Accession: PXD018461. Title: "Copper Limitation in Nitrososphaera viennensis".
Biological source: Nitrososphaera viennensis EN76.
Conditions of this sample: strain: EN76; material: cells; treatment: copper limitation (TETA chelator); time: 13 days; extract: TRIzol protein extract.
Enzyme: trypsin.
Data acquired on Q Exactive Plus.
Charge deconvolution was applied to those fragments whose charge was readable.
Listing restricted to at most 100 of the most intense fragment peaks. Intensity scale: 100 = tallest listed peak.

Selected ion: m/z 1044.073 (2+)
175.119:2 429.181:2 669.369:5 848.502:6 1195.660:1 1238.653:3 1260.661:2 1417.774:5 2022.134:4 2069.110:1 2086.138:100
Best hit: GIFVGPVSDKTLDELLEVR
Conf.: about even
Lower-ranked matches: IRGGIGDVINGADLFIGVSGR selected as M+1 - less likely
Observed mass: 2086.131 Da
What each peak is (top candidate): y1 175.119 | y12 1417.774